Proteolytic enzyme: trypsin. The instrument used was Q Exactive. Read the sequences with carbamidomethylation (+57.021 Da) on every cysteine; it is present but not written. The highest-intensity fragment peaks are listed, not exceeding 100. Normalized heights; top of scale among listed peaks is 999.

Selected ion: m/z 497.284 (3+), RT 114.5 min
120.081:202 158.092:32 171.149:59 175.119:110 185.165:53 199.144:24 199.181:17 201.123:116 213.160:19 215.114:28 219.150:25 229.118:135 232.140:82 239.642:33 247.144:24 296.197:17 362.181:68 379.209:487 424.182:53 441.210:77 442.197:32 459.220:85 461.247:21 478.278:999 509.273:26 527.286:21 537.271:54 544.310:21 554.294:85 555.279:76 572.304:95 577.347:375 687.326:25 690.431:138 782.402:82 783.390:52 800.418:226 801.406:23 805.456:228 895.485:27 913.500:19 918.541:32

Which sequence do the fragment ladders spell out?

The neutral mass of the precursor (m/z 497.284, 3+) is 1488.830 Da.

From a start of water plus a proton (19.018), the y ions read from the C-terminal end:
y1 175.119: +156.101 = R
y2 232.140: +57.021 = G
y3 379.209: +147.069 = F
y4 478.278: +99.069 = V
y5 577.347: +99.069 = V
y6 690.431: +113.084 = L/I
y7 805.456: +115.025 = D
y8 918.541: +113.085 = L/I
Whole peptide (MH+) minus the last y ion: 571.30 = a gap that this step does not resolve

In the b series, reading runs from the N-terminus and begins at a proton (1.007):
b 459.220: +458.213 = a gap that this step does not resolve
b 572.304: +113.084 = L/I
b 800.418: +228.114 = a gap (could be D + L/I, or E + V, in either order)
b 913.500: +113.082 = L/I

These steps get as far as (458.213 Da)LLDLVVFGR, leaving the gaps open. Leu and Ile weigh the same, so both are written L.

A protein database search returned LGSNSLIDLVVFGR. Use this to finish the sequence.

LGSNS weighs 458.213, for the gap of 458.213.
The whole peptide comes to 1488.830 Da, against 1488.830 measured.

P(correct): 98%
Matched peaks:
mz,ion
120.081,immonium F
158.092,y1-NH3
171.149,int VV-CO
175.119,y1
185.165,int LV-CO
199.144,int VV
201.123,int SL
213.160,int LV
215.114,y2-NH3
219.150,int VF-CO
229.118,int ID
232.140,y2
239.642,y4²⁺
247.144,int VF
362.181,y3-NH3
379.209,y3
441.210,b5-H2O
442.197,b5-NH3
459.220,b5
461.247,y4-NH3
478.278,y4
544.310,a6
554.294,b6-H2O
555.279,b6-NH3
572.304,b6
577.347,y5
690.431,y6
782.402,b8-H2O
783.390,b8-NH3
800.418,b8
805.456,y7
895.485,b9-H2O
913.500,b9
918.541,y8